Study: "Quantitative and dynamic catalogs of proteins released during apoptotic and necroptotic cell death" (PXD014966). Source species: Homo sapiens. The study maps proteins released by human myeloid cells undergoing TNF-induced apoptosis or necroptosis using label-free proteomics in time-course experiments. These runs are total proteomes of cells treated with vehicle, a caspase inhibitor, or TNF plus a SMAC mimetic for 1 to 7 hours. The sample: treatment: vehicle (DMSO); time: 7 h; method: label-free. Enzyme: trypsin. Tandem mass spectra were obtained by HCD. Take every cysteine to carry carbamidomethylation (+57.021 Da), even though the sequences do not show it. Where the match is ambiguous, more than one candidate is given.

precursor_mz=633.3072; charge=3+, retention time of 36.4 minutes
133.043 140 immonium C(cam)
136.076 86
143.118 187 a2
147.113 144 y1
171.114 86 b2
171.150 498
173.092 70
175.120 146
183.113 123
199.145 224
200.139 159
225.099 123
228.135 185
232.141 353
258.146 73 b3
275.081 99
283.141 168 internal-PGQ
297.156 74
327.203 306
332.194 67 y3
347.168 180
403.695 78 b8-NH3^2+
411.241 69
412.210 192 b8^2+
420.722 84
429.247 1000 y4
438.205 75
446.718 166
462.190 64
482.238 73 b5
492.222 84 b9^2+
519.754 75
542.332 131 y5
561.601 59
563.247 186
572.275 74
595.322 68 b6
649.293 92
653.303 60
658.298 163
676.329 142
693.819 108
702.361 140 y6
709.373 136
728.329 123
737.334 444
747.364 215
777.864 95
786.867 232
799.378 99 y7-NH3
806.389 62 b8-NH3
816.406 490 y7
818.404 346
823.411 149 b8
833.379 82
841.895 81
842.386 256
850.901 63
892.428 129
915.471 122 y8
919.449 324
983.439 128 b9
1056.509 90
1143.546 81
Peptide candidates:
1) AVSHSLNNCVNCLPGQK [0.99]
Modifications: only the fixed ones
Formula: C77H128N26O26S2
Calculated monoisotopic mass: 1896.8935 Da
Precursor mass error: +3.3 ppm
Intensity explained: 35%
Backbone bonds with an ion: 12 of 16
Precursor neutral mass: 1896.900 Da
Apparently also in the isolation window: VVQVSAGDSHTAALTDDGR, 3+, precursor 633.65. Ions: y1 (175.12), b2 (199.15), y2 (232.14), b3 (327.20), y3 (347.17), y5 (563.25), y6 (676.33), y7 (747.36), y8 (818.40), y9 (919.45), y10 (1056.51), y11 (1143.55)